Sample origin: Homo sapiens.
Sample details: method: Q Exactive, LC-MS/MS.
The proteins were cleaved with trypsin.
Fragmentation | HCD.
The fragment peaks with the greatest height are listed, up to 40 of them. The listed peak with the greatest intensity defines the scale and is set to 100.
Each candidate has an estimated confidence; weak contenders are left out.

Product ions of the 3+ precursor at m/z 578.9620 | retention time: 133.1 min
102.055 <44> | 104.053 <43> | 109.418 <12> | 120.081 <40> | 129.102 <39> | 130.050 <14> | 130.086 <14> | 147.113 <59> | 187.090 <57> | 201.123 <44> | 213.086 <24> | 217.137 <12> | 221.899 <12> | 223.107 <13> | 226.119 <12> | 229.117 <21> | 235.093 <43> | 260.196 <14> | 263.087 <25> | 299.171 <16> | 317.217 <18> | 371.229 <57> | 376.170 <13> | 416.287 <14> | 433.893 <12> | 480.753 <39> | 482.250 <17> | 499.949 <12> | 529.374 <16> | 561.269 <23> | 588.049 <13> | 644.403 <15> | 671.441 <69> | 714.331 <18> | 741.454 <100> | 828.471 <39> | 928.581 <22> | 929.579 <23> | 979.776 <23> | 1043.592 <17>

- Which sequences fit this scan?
  MMLATEETSPDLVGIK (prob. 99%)

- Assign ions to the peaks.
  741.454 → y7
147.113 → y1
371.229 → y7 2+
102.055 → immonium E
201.123 → int(DL-CO)
104.053 → immonium M
235.093 → a2
828.471 → y8
129.102 → y1-H2O
263.087 → b2
213.086 → int(PD)
229.117 → int(DL)
317.217 → y3
529.374 → y5
644.403 → y6
260.196 → y2
130.086 → y1-NH3
416.287 → y4
376.170 → b3

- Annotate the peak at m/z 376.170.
  What appears at m/z 376.170 is b3, namely the first 3 residues (MML), charge 1+.

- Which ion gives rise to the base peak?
  Identity of m/z 741.454: y7 - the last 7 residues (PDLVGIK), charge 1+.

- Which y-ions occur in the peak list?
  y1, y2, y3, y4, y5, y6, y7 and y8.